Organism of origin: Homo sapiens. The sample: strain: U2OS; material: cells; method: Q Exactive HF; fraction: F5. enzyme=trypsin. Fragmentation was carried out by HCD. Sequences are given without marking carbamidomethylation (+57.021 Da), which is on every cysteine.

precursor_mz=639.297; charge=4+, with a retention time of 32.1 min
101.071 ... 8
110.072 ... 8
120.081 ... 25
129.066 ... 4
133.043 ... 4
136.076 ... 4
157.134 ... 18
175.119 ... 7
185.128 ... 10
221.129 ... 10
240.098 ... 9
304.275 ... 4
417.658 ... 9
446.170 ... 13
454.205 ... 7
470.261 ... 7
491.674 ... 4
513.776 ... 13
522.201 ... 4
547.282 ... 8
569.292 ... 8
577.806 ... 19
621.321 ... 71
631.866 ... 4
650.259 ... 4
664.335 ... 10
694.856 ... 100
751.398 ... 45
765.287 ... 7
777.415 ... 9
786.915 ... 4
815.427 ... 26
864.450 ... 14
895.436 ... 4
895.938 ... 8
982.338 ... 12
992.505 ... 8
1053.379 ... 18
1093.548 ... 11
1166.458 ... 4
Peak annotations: immonium Q = 101.071 | immonium H = 110.072 | immonium F = 120.081 | GA internal = 129.066 | immonium C(cam) = 133.043 | immonium Y = 136.076 | AL-CO internal = 157.134 | y1 = 175.119 | AL internal = 185.128 | y8^2 = 470.261 | y9^2 = 513.776 | b4 = 522.201 | y10-NH3^2 = 569.292 | y10^2 = 577.806 | y11^2 = 621.321 | b5 = 650.259 | y12^2 = 694.856 | y13^2 = 751.398 | b6 = 765.287 | y14^2 = 786.915 | y15^2 = 815.427 | y16^2 = 895.436 | y16^2+i = 895.938 | b8 = 982.338 | b9 = 1053.379 | b10 = 1166.458
Top candidate: PYTCQDCGALFSQSASLAEHRR (confident, 99%)
Elemental formula: C106H164N34O36S2; Calculated mass: 2553.1489 Da; Explained intensity: 79%; Precursor neutral mass: 2553.159 Da